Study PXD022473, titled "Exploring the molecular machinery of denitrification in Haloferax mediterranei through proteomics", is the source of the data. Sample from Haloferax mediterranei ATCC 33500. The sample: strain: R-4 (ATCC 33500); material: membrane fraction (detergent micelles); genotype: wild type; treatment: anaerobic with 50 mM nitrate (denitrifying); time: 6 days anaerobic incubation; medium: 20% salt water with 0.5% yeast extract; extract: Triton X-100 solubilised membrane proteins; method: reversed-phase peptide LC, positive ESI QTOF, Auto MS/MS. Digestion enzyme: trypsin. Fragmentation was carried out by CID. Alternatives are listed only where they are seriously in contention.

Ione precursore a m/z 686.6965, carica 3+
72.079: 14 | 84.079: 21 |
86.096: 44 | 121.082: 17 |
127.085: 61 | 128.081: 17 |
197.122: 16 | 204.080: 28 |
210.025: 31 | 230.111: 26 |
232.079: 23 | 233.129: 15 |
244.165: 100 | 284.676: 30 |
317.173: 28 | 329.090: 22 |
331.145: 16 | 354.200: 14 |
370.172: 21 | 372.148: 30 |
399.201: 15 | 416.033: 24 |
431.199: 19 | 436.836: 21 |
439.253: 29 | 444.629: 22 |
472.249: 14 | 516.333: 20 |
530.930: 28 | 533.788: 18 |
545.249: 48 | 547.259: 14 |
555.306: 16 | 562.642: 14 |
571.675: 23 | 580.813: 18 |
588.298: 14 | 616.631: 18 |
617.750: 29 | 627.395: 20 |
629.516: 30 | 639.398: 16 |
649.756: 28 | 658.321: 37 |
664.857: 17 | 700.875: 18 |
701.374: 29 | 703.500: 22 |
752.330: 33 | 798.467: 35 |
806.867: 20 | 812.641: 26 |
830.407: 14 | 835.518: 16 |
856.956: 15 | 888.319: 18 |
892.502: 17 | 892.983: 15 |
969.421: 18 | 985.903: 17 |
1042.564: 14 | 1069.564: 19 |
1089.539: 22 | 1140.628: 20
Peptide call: C(+57.02)AVVDIPYGGGK(+43.01)GGIVIDPK (prob. 40%)
Observed mass: 2057.068 Da
Marked peaks: 244.17 (y2) | 798.47 (y8) | 1140.63 (y12) | 700.88 (y14++) | 232.08 (b2) | 331.15 (b3) | 545.25 (b5) | 658.32 (b6) | 533.79 (y11-NH3++) | 204.08 (a2) | 72.08 (Imm-V) | 86.10 (Imm-L/I) | 701.37 (y14++ iso1)